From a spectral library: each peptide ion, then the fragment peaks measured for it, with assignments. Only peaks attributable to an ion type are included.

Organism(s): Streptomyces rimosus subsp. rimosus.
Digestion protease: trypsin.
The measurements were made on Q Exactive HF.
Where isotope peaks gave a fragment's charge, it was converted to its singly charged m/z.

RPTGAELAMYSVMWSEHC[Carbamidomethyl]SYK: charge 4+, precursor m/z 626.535
185.129[8] LA internal
187.109[12] SV internal
233.092[5] YS-H2O internal
251.104[6] YS internal
364.133[7] MYS-H2O internal
382.144[5] MYS internal
397.212[10] y3+
483.271[15] b5+
557.239[11] y4+
584.314[17] a6+
612.312[100] b6+
614.243[9] y9++
663.787[5] y10++
694.292[13] y5+
697.402[13] a7+
725.395[58] b7+
768.436[21] a8+
796.434[74] b8+
823.352[7] y6+
899.478[9] a9+
910.372[44] y7+
927.473[23] b9+
1096.455[65] y8+
1227.498[30] y9+
1326.567[6] y10+
1413.588[16] y11+
1576.661[14] y12+
Assignment confidence: 99%

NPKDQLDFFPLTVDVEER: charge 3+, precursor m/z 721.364
173.129[10] TV-CO internal
175.120[21] y1+
183.150[36] PL-CO internal
197.129[8] LT-H2O internal
201.124[11] TV internal
211.145[19] PL internal
214.155[5] QL-CO internal
215.139[4] LT internal
216.098[12] DQ-CO internal
229.118[6] LD internal
242.150[5] QL internal
244.093[20] DQ internal
294.182[7] PLT-H2O internal
304.161[8] y2+
312.191[6] PLT internal
532.273[18] y4+
647.302[21] y5+
746.367[27] y6+
811.399[18] b7+
847.419[57] y7+
958.462[12] b8+
960.502[25] y8+
1039.548[18] y9-H2O+
1057.558[100] y9+
1081.550[4] parent++
1105.535[10] b9+
Assignment confidence: 99%

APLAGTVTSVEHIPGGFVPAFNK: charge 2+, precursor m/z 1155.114
169.098[14] b2+
183.149[4] PL-CO internal
211.145[4] PL internal
261.157[13] y2+
282.182[12] b3+
316.167[4] PAF internal
339.203[4] PLAG internal
353.219[7] b4+
359.172[4] PGGF internal
408.225[14] y3+
430.211[5] PAFN internal
458.241[7] PGGFV internal
479.267[4] y4+
493.280[6] b6-H2O+
511.293[5] b6+
559.291[10] y5-NH3+
576.316[100] y5+
592.346[7] b7-H2O+
610.357[4] b7+
675.385[7] y6+
822.458[4] y7+
879.485[6] y8+
897.509[4] b10+
936.496[5] y9+
1016.532[7] y10-NH3+
1026.553[8] b11+
1033.548[95] y10+
1129.617[3] y11-NH3+
1146.627[12] y11+
1163.611[43] b12+
1248.694[7] a13+
1276.695[76] b13+
1283.693[13] y12+
1412.740[4] y13+
1469.774[6] b16-H2O+
1598.851[4] y15+
1634.853[9] b17+
1699.902[10] y16+
1733.932[29] b18+
Assignment confidence: 99%